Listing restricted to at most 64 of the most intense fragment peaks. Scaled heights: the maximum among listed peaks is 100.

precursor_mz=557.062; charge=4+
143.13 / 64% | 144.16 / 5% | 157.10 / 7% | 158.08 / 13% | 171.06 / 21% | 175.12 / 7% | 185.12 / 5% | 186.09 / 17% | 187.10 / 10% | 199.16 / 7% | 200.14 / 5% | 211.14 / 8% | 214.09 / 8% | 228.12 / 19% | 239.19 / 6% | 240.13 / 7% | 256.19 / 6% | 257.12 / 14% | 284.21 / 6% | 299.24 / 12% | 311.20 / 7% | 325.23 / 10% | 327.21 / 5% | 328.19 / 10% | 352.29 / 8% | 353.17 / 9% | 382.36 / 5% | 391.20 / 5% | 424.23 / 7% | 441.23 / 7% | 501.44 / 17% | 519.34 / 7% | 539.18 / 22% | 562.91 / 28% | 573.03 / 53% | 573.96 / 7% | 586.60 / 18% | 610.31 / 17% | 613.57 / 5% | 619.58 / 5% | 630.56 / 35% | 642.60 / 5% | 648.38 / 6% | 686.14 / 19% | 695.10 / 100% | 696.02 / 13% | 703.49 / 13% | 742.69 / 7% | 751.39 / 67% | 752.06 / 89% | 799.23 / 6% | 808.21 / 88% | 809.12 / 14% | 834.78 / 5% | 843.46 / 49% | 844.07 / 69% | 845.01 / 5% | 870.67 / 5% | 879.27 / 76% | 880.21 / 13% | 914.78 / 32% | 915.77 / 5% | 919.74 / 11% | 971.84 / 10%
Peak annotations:
- y1 +R, 175.12
- y3 +SE, 391.20
- y4 +K, 519.34
- y6 +AI, 703.49
- y6++, 352.29
- y10++, 573.03
- y11++ +D, 630.56
- y12++ +E, 695.10
- y13++ +I, 751.39
- y14++ +L, 808.21
- y14+++, 539.18
- y15++ +A, 843.46
- y15+++, 562.91
- y16++ +A, 879.27
- y16+++, 586.60
- y17++ +A, 914.78
- y17+++, 610.31
- y18++ +N, 971.84
- b2 +GL, 171.06
- b3 +L, 284.21
- y1-H2O, 157.10
- y1-NH3, 158.08
- a2, 143.13
- a3, 256.19
- y13+++ or y4-H2O, 501.44
What it could be:
#1 GLLNAAALIEDGRLDAIKSER, probability 99%
Mods: none
Formula: C95H165N29O32
Share of listed intensity explained: 62%
Bond coverage: 14 of 20
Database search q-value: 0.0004
Observed mass: 2224.219 Da
Residues the ladder does not order: G1-L2, G12-D15, A16-I17, S19-E20

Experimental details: Species in the dataset: Rhizobium sp. Leaf68 and Sphingomonas sp. Leaf257. The sample was digested using trypsin. Setup: Orbitrap Fusion, HCD. Expect fragment mass errors of up to 0.5 m/z.